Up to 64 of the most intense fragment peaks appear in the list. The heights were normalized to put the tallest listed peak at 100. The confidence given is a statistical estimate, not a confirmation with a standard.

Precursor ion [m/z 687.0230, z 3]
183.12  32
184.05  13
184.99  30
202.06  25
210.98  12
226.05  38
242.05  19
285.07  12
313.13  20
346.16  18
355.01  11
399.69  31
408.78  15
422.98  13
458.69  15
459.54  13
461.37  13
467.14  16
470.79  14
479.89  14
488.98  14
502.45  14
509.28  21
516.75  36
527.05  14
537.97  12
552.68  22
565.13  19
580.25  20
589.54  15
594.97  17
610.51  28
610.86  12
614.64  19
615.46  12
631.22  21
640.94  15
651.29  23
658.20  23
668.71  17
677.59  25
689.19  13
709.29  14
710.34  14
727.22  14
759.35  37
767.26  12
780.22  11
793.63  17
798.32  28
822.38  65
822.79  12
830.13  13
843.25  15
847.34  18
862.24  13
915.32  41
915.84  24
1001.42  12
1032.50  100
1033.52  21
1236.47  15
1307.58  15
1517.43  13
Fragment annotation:
m/z 346.16: y3
m/z 509.28: y4
m/z 580.25: y5
m/z 709.29: y6
m/z 822.38: y7
m/z 1032.50: y9
m/z 516.75: y9++
m/z 1236.47: y11
m/z 1307.58: y12
m/z 759.35: y14++
m/z 915.32: y17++
m/z 202.06: a2
m/z 1033.52: y9 isotope
Possible sequences:
- NDPQSPIAGM(ox)PILEAYKAK | 99%
Modified residues: oxidation on M10; Monoisotopic mass: 2058.0456 Da; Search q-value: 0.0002; From protein: NAD(P) transhydrogenase subunit beta (pntB3, Q0K715); Organism: Cupriavidus necator; Observed mass: 2058.047 Da; Order not shown by the fragments: N1-D2, P3-S5, P6-I7, G9-M10, P11-I12, K17-K19

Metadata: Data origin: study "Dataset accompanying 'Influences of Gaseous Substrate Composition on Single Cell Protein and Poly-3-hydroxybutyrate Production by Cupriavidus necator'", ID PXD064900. Source species: Cupriavidus necator H16. Experimental condition: strain: H16 (ATCC 17699); material: cell pellet; medium: defined minimal medium DSM 55 modified. Digestion of the proteins employed trypsin. Mass spectrometer used: Orbitrap Fusion Lumos. MS2 resolution: low (0.5 m/z tolerance).